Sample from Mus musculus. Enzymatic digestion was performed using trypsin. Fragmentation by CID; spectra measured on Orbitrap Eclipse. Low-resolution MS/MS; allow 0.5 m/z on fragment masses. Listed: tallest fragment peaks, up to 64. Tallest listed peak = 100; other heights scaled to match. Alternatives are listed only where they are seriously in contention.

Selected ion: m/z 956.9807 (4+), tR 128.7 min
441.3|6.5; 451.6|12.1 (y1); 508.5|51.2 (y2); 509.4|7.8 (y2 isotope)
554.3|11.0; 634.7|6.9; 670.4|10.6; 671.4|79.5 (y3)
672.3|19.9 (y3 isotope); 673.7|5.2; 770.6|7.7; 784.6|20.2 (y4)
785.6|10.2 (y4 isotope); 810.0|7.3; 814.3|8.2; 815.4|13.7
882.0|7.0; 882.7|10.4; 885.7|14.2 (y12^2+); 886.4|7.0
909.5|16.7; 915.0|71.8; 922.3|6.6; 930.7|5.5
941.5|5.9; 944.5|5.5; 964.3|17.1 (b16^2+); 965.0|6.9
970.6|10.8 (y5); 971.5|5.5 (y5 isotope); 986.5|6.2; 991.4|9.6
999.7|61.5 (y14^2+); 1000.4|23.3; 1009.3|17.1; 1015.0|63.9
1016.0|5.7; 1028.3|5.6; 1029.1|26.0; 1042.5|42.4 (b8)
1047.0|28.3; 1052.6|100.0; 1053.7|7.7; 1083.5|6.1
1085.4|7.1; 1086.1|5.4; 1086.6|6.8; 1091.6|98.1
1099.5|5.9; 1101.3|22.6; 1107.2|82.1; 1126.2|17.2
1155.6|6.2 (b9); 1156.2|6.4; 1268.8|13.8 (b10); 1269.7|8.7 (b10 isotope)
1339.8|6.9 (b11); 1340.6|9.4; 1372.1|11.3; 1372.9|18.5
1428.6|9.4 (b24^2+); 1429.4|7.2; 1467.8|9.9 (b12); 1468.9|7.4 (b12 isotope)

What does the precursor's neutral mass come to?
Using (m/z − 1.00728) × 4, the mass is 3823.894 Da.

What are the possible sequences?
[+304.2071]-MGGNYGASLLAQC[+57.0215]EAVENGC[+57.0215]QQVLWLYGK[+304.2071] [99%]

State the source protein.
Branched-chain-amino-acid aminotransferase, cytosolic (Bcat1, P24288), residues 223 to 251.

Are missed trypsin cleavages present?
The peptide contains none.